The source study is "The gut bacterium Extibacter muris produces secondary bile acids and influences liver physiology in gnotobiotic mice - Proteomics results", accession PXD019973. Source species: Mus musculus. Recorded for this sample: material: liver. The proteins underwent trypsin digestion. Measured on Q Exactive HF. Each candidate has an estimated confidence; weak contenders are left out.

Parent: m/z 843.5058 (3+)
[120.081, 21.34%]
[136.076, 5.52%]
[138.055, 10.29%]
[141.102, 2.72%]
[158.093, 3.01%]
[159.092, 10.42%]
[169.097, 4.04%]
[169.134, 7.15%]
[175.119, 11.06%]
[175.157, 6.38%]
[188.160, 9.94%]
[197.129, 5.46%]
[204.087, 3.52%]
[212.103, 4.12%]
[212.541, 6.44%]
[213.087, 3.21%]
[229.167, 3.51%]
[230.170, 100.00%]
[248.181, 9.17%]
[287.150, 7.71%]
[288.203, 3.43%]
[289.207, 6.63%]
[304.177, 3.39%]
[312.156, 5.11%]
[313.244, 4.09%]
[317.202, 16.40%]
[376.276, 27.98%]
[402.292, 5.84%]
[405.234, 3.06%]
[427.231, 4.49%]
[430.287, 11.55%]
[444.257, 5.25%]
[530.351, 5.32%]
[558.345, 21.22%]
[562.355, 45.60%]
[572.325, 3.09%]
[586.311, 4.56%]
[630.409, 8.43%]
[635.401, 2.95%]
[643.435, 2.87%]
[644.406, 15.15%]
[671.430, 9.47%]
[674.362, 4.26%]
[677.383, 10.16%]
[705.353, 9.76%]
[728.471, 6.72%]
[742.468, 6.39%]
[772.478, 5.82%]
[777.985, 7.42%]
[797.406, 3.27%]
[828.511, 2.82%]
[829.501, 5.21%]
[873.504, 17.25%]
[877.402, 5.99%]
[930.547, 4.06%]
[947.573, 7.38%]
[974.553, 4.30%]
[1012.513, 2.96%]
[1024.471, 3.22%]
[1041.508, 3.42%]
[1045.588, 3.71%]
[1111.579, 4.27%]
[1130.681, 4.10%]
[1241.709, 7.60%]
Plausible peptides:
- (+229.16)-SLQLTGTK(+229.16)PVATPVDWK(+229.16) | 0.99
PTMs: a TMT 6/10/11-plex tag on the N-terminus, a TMT 6/10/11-plex tag on K8 and a TMT 6/10/11-plex tag on K17
Calculated mass: 2527.4982 Da
Intensity explained: 64%
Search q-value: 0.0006
Taxon: Mus musculus
Measured neutral mass: 2527.496 Da
Termini: one end was not made by the enzyme
Stretches of unproven order: P9-V10, P13-V14
Annotation: immonium W (159.092), internal-PV-CO (169.134), internal-PV (197.129), intact tag (230.170), a1 (289.207), internal-PVD (312.156), b1 (317.202), y1 (376.276), a2 (402.292), b2 (430.287), a3 (530.351), b3 (558.345), y2 (562.355), b8-H2O^2+ (635.401), a4 (643.435), b8^2+ (644.406), b4 (671.430), y3 (677.383), b10^2+ (742.468), b5 (772.478), b11^2+ (777.985), b12^2+ (828.511), b6 (829.501), y5 (873.504), b7 (930.547), y6 (974.553), y7 (1045.588), y9 (1241.709)